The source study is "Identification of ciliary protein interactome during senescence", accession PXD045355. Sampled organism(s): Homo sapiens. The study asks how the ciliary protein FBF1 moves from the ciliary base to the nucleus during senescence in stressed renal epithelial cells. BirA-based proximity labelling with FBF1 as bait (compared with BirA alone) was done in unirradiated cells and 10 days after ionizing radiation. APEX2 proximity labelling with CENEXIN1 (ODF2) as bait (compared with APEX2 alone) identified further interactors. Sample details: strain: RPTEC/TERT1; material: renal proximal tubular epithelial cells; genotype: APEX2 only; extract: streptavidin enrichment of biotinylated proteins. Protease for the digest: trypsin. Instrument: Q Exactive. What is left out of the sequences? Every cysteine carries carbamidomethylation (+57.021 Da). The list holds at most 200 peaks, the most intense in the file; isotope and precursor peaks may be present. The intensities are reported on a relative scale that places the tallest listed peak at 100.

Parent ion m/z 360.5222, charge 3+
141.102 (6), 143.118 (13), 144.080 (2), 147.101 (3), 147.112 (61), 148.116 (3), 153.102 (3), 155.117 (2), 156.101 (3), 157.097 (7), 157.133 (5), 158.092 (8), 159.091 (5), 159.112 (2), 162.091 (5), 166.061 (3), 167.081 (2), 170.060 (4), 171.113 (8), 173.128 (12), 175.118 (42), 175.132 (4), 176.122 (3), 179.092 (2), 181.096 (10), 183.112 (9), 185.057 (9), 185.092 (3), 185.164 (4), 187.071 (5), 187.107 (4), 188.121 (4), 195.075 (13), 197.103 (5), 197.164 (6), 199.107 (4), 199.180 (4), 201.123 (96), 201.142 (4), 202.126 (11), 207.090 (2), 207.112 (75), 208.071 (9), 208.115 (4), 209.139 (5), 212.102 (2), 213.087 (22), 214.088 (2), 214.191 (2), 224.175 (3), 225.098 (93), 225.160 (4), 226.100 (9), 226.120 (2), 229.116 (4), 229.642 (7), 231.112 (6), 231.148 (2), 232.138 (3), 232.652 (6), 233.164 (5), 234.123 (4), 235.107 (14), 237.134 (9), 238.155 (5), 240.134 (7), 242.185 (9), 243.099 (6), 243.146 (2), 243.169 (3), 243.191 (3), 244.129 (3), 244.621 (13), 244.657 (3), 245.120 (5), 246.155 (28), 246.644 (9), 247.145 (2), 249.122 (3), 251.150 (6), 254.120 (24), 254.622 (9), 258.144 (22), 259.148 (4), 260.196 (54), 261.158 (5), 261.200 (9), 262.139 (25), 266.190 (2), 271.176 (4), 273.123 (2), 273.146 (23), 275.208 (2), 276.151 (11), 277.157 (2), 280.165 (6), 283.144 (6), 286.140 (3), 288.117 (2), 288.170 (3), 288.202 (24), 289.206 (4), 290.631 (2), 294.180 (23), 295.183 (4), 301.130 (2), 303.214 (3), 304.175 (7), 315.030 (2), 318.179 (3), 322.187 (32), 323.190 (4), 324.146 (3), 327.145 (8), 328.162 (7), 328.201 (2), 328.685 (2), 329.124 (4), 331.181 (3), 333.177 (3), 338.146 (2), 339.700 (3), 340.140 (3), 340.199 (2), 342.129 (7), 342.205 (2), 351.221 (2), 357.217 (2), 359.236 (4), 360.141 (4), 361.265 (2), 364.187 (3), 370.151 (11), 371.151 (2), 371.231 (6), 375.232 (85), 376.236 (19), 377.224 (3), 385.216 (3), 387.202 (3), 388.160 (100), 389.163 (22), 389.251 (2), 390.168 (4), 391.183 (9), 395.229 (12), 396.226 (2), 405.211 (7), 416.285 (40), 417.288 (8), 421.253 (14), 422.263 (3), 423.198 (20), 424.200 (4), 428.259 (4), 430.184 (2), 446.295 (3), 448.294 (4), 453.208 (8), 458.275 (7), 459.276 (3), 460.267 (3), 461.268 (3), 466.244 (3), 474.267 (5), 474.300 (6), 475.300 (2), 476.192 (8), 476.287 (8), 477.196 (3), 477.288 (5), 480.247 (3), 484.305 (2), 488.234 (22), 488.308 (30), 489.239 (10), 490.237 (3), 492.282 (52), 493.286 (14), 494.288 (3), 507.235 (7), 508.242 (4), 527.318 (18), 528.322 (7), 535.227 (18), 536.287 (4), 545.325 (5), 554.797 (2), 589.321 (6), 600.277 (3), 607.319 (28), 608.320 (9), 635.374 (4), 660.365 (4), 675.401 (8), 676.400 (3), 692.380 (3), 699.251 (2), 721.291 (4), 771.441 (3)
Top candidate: SHYFEGVLK
How sure: 0.99
Modified residues: none
Monoisotopic mass: 1078.5447 Da
Precursor error: +0.0 ppm
Explained intensity: 26%
Bond coverage: 7 of 8
Source protein: 5'-AMP-activated protein kinase subunit gamma-1 (PRKAG1, P54619)
Residues: 270-278
Precursor neutral mass: 1078.545 Da
Order not shown by the fragments: S1-H2
Peak assignments:
- b3, 388.160
- b2, 225.098
- y1, 147.112
- y2, 260.196
- y4, 416.285
- b3 iso1, 389.163
- b4, 535.227
- y5-H2O, 527.318
- b3-H2O, 370.151
- y2 iso1, 261.200
- y2-H2O, 242.185
- b2 iso1, 226.100
- y4 iso1, 417.288
- a4, 507.235
- y5-H2O iso1, 528.322
- a2, 197.103
- y5, 545.325
- b3 iso2, 390.168
- a4 iso1, 508.242
- b6, 721.291
- internal-EGV, 286.140
- y2-NH3, 243.169
- y1 iso1, 148.116
- b3-H2O iso1, 371.151
- b2-H2O, 207.090